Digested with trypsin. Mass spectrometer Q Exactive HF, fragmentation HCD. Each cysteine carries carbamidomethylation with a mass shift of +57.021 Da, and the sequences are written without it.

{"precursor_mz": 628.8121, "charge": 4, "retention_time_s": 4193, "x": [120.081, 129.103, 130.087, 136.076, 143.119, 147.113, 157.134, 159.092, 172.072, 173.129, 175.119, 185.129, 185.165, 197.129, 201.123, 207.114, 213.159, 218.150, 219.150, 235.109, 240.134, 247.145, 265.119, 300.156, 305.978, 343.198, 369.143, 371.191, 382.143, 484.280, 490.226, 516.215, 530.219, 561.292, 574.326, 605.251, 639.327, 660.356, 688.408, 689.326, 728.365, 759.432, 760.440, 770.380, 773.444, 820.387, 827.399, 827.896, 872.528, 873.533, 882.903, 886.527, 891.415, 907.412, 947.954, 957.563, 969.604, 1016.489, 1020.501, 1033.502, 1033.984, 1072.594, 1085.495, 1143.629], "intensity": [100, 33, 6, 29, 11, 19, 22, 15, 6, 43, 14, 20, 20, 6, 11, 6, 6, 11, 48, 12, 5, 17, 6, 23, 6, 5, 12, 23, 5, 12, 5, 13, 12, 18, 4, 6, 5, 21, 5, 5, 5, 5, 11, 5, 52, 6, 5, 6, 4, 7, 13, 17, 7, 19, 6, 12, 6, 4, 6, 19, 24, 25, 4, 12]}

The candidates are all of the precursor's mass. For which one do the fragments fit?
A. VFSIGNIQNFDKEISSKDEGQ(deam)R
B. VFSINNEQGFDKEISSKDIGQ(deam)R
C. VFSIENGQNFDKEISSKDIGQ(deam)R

A.

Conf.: 0.95
Peak annotations: 120.081 [immonium F], 219.150 [a2], 907.412 [y8], 1033.502 [y18^2], 247.145 [b2], 175.119 [y1], 882.903 [y15-NH3^2], 891.415 [y15^2], 827.896 [y14^2+i], 1020.501 [y9], 947.954 [y16^2], 820.387 [y7], 605.251 [y5], 639.327 [y11^2], 770.380 [y13^2], 490.226 [y4], 689.326 [y18^3], 827.399 [y14^2]